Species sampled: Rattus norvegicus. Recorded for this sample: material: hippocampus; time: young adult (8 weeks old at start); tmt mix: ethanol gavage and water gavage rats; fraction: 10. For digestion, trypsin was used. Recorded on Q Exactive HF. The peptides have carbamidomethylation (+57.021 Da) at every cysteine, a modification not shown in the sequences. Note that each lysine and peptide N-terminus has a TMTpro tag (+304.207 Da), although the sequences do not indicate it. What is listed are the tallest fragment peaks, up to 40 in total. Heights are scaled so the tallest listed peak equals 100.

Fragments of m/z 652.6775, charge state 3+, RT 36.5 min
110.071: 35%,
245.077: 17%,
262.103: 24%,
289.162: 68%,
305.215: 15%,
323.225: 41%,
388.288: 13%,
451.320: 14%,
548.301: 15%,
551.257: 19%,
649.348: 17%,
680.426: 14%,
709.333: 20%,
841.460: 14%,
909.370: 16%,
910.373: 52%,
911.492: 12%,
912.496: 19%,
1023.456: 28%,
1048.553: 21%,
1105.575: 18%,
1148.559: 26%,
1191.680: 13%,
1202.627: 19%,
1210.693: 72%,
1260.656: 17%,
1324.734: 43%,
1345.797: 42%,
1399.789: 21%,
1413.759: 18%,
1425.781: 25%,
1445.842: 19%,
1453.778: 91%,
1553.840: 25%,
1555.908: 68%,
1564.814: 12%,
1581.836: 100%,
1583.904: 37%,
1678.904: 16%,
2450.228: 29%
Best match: ENTEKNEQINE, probability 99%
Mods: only the fixed ones
Intensity explained: 38%
Cleavages seen: 7 of 10
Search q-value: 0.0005
Neutral mass: 1955.011 Da
Termini: one end was not made by the enzyme
What each peak is: 1581.836 -> b8, 1453.778 -> b7, 1210.693 -> b5, 1324.734 -> b6, 1553.840 -> a8, 1425.781 -> a7, 262.103 -> y2, 649.348 -> b3, 245.077 -> y2-17, 548.301 -> b2, 305.215 -> tag ion, 1564.814 -> b8-17